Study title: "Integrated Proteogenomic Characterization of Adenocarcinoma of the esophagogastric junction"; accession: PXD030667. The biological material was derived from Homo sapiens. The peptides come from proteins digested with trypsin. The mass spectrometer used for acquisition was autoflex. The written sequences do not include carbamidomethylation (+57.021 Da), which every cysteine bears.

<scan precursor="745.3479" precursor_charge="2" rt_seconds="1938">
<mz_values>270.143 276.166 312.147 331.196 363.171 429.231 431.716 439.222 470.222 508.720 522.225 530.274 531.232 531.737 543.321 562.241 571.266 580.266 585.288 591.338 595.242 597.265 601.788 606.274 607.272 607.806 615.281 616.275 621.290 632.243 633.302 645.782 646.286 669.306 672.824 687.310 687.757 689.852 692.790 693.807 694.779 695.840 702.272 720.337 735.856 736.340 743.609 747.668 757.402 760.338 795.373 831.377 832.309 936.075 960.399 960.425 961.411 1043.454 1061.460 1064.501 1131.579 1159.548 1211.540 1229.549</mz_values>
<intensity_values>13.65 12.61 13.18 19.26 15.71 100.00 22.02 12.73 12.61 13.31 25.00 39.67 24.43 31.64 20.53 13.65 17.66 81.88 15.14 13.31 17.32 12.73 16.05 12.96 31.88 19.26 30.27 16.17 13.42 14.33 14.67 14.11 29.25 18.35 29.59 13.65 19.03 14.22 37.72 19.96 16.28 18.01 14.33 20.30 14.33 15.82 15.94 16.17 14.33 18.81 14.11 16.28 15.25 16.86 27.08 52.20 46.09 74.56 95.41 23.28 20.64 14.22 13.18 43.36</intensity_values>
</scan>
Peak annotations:
m/z 429.231: y4
m/z 530.274: y5
m/z 760.338: b7
m/z 831.377: b8
m/z 960.425: b9
m/z 1061.460: b10
m/z 531.232: b10 2+
m/z 1229.549: b12
m/z 615.281: b12 2+
m/z 431.716: b9-H3PO4 2+
m/z 1043.454: b10-H2O
m/z 522.225: b10-H2O 2+
m/z 1131.579: b12-H3PO4
m/z 1211.540: b12-H2O
m/z 606.274: b12-H2O 2+
m/z 736.340: parent-H2O 2+
m/z 270.143: internal TPA
m/z 632.243: internal PS[+79.9663]PAQA
m/z 531.737: b10 2+ isotope
Peptide candidates: {"KPS[+79.9663]PAQAAETPALE": "45%"}
Precursor neutral mass: 1488.681 Da